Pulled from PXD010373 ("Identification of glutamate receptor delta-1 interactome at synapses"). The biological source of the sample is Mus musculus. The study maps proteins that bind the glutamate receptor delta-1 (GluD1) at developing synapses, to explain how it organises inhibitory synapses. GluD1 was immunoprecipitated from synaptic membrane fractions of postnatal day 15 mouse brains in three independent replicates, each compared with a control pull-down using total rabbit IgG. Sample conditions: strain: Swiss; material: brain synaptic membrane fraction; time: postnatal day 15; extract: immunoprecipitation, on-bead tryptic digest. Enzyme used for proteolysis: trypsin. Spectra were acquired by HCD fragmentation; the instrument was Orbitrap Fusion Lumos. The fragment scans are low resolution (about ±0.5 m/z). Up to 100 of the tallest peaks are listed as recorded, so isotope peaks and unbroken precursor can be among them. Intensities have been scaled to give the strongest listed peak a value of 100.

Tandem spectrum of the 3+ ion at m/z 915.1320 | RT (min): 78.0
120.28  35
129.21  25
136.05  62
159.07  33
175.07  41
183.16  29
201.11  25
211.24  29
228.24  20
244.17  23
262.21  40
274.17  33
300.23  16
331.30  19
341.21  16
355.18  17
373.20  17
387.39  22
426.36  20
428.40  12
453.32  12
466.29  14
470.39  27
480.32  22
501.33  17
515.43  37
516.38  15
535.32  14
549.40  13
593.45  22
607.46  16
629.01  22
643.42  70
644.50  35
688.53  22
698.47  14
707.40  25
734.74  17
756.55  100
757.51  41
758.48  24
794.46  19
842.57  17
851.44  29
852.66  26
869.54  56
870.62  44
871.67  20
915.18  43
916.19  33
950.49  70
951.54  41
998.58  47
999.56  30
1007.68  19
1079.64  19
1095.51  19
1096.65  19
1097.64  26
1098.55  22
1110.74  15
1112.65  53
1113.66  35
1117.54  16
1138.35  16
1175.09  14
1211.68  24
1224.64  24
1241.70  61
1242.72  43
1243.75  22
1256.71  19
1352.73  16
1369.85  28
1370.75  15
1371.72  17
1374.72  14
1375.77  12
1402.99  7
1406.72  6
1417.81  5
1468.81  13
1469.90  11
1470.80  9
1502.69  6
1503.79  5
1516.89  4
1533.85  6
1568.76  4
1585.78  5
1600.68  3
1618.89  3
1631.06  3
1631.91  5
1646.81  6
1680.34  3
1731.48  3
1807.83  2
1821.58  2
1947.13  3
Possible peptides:
* VQHDLNSGVFNYQENEIIQQIVR | 99%
Mods: none
Formula: C120H187N35O39
Monoisotopic mass: 2742.3725 Da
Share of listed intensity explained: 59%
Bonds covered: 21 of 22
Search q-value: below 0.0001
Species: Mus musculus
Neutral mass: 2742.374 Da
Labelled peaks:
175.07 y_1+
274.17 y_2+
387.39 y_3+
515.43 y_4+
643.42 y_5+
756.55 y_6+
869.54 y_7+
998.58 y_8+
1112.65 y_9+
1241.70 y_10+
1369.85 y_11+
1646.81 y_13+
228.24 b_2+
183.16 b_3++
480.32 b_4+
593.45 b_5+
707.40 b_6+
794.46 b_7+
851.44 b_8+
426.36 b_8++
950.49 b_9+
1097.64 b_10+
549.40 b_10++
1211.68 b_11+
1374.72 b_12+
1502.69 b_13+
1631.91 b_14+
1224.64 y_10-NH3+
1352.73 y_11-NH3+
1079.64 b_10-H2O+
120.28 imm(F)
136.05 imm(Y)
516.38 y_4+ isotope
644.50 y_5+ isotope
757.51 y_6+ isotope
951.54 b_9+ isotope
999.56 y_8+ isotope
1098.55 b_10+ isotope
1113.66 y_9+ isotope
1242.72 y_10+ isotope
1370.75 y_11+ isotope
1375.77 b_12+ isotope
1503.79 b_13+ isotope